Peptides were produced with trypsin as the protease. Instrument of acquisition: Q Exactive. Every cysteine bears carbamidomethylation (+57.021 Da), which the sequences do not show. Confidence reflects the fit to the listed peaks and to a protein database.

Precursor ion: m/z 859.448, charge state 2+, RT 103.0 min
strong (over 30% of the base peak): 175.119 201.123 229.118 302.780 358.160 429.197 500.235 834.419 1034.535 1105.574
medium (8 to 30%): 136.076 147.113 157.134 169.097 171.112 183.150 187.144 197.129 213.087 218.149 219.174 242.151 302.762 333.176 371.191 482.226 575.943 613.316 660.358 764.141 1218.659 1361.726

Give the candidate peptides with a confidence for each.
DLEAAIASISSDLVDAK
Match confidence: secure

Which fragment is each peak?
147.11 -> y1 +K | 218.15 -> y2 +A | 333.18 -> y3 +D | 660.36 -> y6 +DLV | 834.42 -> y8 +SS | 1034.54 -> y10 +SI | 1105.57 -> y11 +A | 1218.66 -> y12 +I | 229.12 -> b2 +DL | 358.16 -> b3 +E | 429.20 -> b4 +A | 500.24 -> b5 +A | 613.32 -> b6 +I | 482.23 -> b5-H2O | 201.12 -> a2

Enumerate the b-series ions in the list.
b2, b3, b4, b5 and b6.